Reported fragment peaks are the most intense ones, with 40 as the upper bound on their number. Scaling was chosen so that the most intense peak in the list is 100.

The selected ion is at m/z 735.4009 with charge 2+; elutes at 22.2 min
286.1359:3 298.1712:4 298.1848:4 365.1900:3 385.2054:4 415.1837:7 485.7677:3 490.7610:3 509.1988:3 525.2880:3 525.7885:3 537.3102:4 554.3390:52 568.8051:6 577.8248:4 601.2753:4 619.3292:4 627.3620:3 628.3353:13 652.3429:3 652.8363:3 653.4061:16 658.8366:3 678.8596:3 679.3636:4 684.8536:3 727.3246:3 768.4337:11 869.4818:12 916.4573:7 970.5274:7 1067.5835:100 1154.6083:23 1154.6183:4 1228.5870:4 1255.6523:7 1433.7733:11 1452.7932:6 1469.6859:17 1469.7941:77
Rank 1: ITTSPTTDVPGKPR (near certain)
Mods: none | Elemental formula: C63H108N18O22 | Monoisotopic mass: 1468.7886 Da | Bonds covered: 9 of 13 | Measured neutral mass: 1468.787 Da | Residues whose order the peaks leave open: P10-R14
Peak labels: b3-H2O 298.1712, b4-H2O 385.2054, PTTD internal 415.1837, y9++ 485.7677, y10-H2O++ 525.2880, y10-H2O++ 13C 525.7885, y5-NH3 537.3102, y5 554.3390, y11-H2O++ 568.8051, y12-H2O++ 619.3292, y12++ 628.3353, y6 653.4061, y13++ 678.8596, y13++ 13C 679.3636, y7 768.4337, y8 869.4818, b9 916.4573, y9 970.5274, y10 1067.5835, y11 1154.6183, y12 1255.6523, precursor 1469.7941

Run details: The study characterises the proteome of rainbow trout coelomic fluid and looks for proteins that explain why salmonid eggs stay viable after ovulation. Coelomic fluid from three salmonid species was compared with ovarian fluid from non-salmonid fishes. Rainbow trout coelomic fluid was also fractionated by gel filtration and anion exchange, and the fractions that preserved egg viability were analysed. Enzymatic digestion was performed using trypsin. The spectra were recorded on timsTOF Pro.